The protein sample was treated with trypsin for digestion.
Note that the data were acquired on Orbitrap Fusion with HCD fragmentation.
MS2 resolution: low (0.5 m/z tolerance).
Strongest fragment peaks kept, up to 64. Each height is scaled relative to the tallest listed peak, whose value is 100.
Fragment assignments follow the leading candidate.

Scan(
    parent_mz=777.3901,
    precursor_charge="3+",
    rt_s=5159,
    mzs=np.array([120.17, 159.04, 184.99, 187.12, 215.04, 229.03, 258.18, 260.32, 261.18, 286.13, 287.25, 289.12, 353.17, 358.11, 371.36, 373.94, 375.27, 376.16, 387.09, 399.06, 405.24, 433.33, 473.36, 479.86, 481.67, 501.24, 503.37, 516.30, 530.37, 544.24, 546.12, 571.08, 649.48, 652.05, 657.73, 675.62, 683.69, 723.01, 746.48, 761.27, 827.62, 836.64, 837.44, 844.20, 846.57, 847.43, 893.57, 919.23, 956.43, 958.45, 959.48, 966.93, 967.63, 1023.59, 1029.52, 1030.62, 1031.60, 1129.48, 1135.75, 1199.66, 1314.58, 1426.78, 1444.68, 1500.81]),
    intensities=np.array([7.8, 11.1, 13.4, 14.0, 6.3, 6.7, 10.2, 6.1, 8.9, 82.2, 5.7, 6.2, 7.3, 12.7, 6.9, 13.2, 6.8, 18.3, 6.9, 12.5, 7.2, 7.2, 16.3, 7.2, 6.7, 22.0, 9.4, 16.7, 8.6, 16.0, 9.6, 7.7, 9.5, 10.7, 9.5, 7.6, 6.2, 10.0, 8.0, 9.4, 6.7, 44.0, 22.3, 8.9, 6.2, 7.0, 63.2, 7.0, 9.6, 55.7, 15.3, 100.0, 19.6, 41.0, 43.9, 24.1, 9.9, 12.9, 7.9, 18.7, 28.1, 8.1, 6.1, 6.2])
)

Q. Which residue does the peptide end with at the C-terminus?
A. Arginine [R].

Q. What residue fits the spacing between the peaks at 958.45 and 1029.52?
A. Taking the difference yields 71.07, in agreement with alanine (A), residue mass 71.04.

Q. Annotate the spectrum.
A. 503.37 y4, 373.94 y6(2+) +DK, 958.45 y8 +PD, 479.86 y8(2+), 1029.52 y9 +A, 1199.66 y11 +AV, 1314.58 y12 +D, 657.73 y12(2+), 836.64 y15(2+) +DLE, 966.93 y17(2+) +FL, 187.12 b2 +AD, 286.13 b3 +V, 229.03 y2-NH3, 827.62 y15-H2O(2+), 159.04 a2, 258.18 a3, 746.48 y6 or a7, 120.17 Imm-F, 959.48 y8 isotope, 1030.62 y9 isotope

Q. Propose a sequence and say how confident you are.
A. ADVIFLDLEDAVAPDDKEQAR
Est. probability: 99%

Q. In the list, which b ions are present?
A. b2 and b3.